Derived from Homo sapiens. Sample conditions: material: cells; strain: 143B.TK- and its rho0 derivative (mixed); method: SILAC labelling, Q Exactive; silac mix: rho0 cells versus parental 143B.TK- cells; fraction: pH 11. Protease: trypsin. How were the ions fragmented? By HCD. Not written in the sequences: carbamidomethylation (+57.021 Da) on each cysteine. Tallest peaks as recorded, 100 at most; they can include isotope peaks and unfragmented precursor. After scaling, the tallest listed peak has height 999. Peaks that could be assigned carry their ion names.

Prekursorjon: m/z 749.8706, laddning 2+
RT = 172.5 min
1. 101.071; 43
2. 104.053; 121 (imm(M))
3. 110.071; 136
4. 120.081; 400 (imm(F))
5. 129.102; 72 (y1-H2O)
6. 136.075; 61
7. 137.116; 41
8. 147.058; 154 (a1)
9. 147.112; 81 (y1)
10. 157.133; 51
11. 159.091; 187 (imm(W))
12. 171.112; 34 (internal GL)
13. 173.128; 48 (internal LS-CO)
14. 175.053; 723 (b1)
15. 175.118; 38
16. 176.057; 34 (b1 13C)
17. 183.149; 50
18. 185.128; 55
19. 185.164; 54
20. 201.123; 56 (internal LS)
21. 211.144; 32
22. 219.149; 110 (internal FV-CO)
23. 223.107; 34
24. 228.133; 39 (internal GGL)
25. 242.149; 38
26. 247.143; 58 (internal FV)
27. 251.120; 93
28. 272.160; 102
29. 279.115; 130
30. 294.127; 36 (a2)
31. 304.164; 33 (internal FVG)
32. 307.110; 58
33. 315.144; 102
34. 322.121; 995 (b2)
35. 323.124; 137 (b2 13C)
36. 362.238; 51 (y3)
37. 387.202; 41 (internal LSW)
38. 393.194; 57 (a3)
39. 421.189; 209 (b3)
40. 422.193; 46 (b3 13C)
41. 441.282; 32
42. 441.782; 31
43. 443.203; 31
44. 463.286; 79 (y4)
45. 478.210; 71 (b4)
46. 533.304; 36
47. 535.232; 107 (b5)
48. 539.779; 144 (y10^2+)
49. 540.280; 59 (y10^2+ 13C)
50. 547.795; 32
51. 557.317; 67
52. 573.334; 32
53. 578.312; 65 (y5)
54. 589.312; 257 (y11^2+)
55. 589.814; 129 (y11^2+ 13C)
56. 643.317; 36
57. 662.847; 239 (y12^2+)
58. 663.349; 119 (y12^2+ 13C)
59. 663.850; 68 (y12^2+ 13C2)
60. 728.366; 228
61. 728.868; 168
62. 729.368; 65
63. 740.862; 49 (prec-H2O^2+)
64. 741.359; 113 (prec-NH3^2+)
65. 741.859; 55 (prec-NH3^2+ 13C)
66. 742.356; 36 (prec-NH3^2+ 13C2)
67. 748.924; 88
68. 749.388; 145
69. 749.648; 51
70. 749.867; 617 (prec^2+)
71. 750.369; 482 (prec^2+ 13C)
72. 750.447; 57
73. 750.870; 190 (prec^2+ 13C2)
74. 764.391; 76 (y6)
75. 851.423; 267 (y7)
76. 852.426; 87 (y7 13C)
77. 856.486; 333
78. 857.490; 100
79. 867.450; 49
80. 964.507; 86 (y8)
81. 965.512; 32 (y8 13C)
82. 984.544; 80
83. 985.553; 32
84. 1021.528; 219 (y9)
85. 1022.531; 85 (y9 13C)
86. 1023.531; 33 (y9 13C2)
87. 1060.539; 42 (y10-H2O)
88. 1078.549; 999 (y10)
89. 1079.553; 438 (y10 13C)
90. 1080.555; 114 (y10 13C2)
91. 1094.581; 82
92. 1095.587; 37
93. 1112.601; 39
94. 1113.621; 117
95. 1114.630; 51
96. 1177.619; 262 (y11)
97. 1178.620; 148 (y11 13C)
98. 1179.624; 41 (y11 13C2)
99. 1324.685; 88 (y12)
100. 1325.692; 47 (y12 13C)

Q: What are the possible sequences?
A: [Carbamyl]-MFVGGLSWDTSKK [99%]

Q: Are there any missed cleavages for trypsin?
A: 1, C-terminal to K12.

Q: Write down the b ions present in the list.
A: b1, b2, b3, b4 and b5.

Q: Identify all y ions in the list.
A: y1, y3, y4, y5, y6, y7, y8, y9, y10, y11 and y12.

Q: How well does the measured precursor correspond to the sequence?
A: Using the theoretical m/z of 749.8716, one obtains an error of -1.3 ppm.